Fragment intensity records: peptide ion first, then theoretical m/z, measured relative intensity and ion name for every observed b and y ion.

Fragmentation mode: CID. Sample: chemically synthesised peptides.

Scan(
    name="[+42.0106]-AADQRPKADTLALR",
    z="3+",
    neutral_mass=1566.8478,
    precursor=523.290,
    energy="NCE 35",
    mz_array=np.array([175.119, 185.092, 288.203, 300.119, 359.240, 440.735, 444.269, 472.324, 492.795, 498.249, 548.773, 570.846, 573.372, 584.279, 605.315, 634.875, 688.399, 692.389, 697.375, 727.907, 759.436, 809.426]),
    intensity_array=np.array([4, 4, 4, 4, 17, 11, 9, 17, 19, 30, 4, 25, 45, 17, 2, 77, 23, 72, 6, 100, 17, 9]),
    assignment=["y1", "b2", "y2", "b3", "y3", "b8^2+", "y8^2+", "y4", "y9^2+", "b9^2+", "b10^2+", "y10^2+", "y5", "b5", "b11^2+", "y11^2+", "y6", "y12^2+", "b13^2+", "y13^2+", "y7", "b7"]
)

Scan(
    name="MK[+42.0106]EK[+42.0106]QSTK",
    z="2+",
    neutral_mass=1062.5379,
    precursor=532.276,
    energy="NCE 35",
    mz_array=np.array([248.160, 301.154, 302.153, 317.182, 335.193, 365.184, 381.703, 408.700, 431.196, 459.223, 463.251, 466.756, 601.301, 633.357, 729.360, 762.399, 816.392, 917.440, 932.505]),
    intensity_array=np.array([8, 1, 32, 4, 18, 1, 2, 2, 21, 3, 12, 35, 12, 31, 13, 100, 7, 9, 10]),
    assignment=["y2", "b4^2+", "b2", "y5^2+", "y3", "b5^2+", "y6^2+", "b6^2+", "b3", "b7^2+", "y4", "y7^2+", "b4", "y5", "b5", "y6", "b6", "b7", "y7"]
)

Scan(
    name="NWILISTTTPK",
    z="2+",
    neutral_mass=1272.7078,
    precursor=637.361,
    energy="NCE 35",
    mz_array=np.array([244.166, 274.158, 301.130, 345.213, 374.216, 414.214, 446.261, 487.300, 527.298, 547.309, 580.340, 640.382, 727.414, 747.425, 828.461, 860.509, 929.509, 973.593, 1030.557, 1127.609]),
    intensity_array=np.array([22, 1, 39, 47, 3, 62, 11, 4, 49, 33, 14, 3, 15, 65, 4, 100, 25, 69, 12, 6]),
    assignment=["y2", "y5^2+", "b2", "y3", "y7^2+", "b3", "y4", "y9^2+", "b4", "y5", "y10^2+", "b5", "b6", "y7", "b7", "y8", "b8", "y9", "b9", "b10"]
)

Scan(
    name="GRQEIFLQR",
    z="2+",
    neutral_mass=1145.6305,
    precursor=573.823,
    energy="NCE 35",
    mz_array=np.array([175.119, 214.130, 282.169, 303.178, 338.711, 342.188, 366.195, 416.262, 422.737, 467.261, 471.231, 486.767, 545.312, 563.330, 584.315, 676.414, 731.383, 805.457, 844.468, 933.515, 972.526]),
    intensity_array=np.array([19, 27, 2, 12, 1, 10, 3, 31, 4, 3, 70, 2, 8, 72, 27, 100, 54, 40, 64, 75, 70]),
    assignment=["y1", "b2", "y4^2+", "y2", "y5^2+", "b3", "b6^2+", "y3", "b7^2+", "y7^2+", "b4", "b8^2+", "y8^2+", "y4", "b5", "y5", "b6", "y6", "b7", "y7", "b8"]
)

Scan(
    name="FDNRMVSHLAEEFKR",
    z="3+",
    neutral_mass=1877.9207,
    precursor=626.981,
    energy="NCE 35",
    mz_array=np.array([354.687, 446.748, 450.282, 494.227, 515.277, 533.247, 550.769, 558.793, 579.325, 586.287, 650.809, 664.287, 673.848, 708.367, 715.330, 763.356, 779.405, 788.864, 808.920, 850.388, 852.912, 866.433, 892.489, 987.447]),
    intensity_array=np.array([4, 15, 11, 63, 9, 11, 37, 4, 20, 30, 17, 2, 2, 39, 20, 13, 100, 11, 2, 17, 15, 2, 35, 15]),
    assignment=["y5^2+", "y7^2+", "y3", "b8^2+", "y8^2+", "b4", "b9^2+", "y9^2+", "y4", "b10^2+", "b11^2+", "b5", "y11^2+", "y5", "b12^2+", "b6", "y6", "b13^2+", "y13^2+", "b7", "b14^2+", "y14^2+", "y7", "b8"]
)

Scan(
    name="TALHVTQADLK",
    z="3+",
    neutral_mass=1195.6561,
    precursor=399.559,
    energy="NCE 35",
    mz_array=np.array([147.113, 173.092, 260.197, 261.655, 312.179, 338.187, 375.224, 376.208, 387.721, 411.727, 423.235, 446.261, 456.251, 469.241, 512.793, 522.303, 548.311, 574.320, 623.351, 675.367, 751.410, 774.436]),
    intensity_array=np.array([2, 17, 46, 7, 4, 3, 2, 7, 8, 2, 5, 8, 5, 33, 100, 3, 39, 7, 3, 4, 1, 4]),
    assignment=["y1", "b2", "y2", "b5^2+", "b6^2+", "y6^2+", "y3", "b7^2+", "y7^2+", "b8^2+", "b4", "y4", "y8^2+", "b9^2+", "y9^2+", "b5", "y10^2+", "y5", "b6", "y6", "b7", "y7"]
)